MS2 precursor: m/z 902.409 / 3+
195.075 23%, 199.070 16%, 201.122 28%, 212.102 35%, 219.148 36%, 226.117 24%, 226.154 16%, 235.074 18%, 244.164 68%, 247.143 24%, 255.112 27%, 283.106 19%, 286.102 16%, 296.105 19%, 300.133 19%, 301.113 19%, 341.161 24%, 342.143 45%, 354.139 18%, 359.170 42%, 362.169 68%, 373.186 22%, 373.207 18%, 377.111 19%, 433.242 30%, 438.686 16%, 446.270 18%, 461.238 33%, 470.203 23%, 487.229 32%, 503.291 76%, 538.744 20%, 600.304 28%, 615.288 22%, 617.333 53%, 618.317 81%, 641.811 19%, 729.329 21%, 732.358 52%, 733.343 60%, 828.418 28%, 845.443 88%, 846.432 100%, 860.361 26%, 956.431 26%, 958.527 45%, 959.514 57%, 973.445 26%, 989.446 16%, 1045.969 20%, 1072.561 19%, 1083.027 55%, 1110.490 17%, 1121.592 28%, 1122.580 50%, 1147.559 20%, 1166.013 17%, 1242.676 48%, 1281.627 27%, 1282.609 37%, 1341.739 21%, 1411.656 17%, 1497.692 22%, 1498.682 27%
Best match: NPFQQNM[Oxidation]LSMSEC[Carbamidomethyl]YILDN[Deamidated]GGNKK
Estimated confidence: more likely than not, 65%
Next best: NPFQQNMLSM[Oxidation]SEC[Carbamidomethyl]YILDN[Deamidated]GGNKK (less likely, 30%)
The doubt is over which residue is modified.
From protein: Scinderin like a (scinla, A0A671V506) | Protein positions: 262-284 | Taxon: Sparus aurata | Neutral mass: 2704.205 Da
Annotated peaks (top candidate):
195.075 23% "b2-NH3", 199.070 16% "?", 201.122 28% "int. LS", 212.102 35% "b2", 219.148 36% "?", 226.117 24% "?", 226.154 16% "?", 235.074 18% "?", 244.164 68% "?", 247.143 24% "?", 255.112 27% "?", 283.106 19% "?", 286.102 16% "?", 296.105 19% "?", 300.133 19% "?", 301.113 19% "?", 341.161 24% "b3-H2O", 342.143 45% "b3-NH3", 354.139 18% "?", 359.170 42% "b3", 362.169 68% "?", 373.186 22% "int. PFQ", 373.207 18% "?", 377.111 19% "int. SEC[Carbamidomethyl]", 433.242 30% "?", 438.686 16% "?", 446.270 18% "y4", 461.238 33% "?", 470.203 23% "b4-NH3", 487.229 32% "b4", 503.291 76% "y5", 538.744 20% "?", 600.304 28% "?", 615.288 22% "b5", 617.333 53% "?", 618.317 81% "y6", 641.811 19% "y11 2+", 729.329 21% "b6", 732.358 52% "?", 733.343 60% "y7", 828.418 28% "y8-H2O", 845.443 88% "?", 846.432 100% "y8", 860.361 26% "?", 956.431 26% "?", 958.527 45% "?", 959.514 57% "y9", 973.445 26% "?", 989.446 16% "b8", 1045.969 20% "y18 2+", 1072.561 19% "?", 1083.027 55% "?", 1110.490 17% "?", 1121.592 28% "?", 1122.580 50% "y10", 1147.559 20% "?", 1166.013 17% "?", 1242.676 48% "?", 1281.627 27% "?", 1282.609 37% "y11", 1341.739 21% "?", 1411.656 17% "y12", 1497.692 22% "?", 1498.682 27% "y13"

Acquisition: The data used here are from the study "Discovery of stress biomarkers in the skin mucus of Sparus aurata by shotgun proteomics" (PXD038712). Species sampled: Sparus aurata. Conditions of this sample: material: skin mucus; treatment: hypoxia. Proteins were subjected to digestion with trypsin. Instrument = Q Exactive.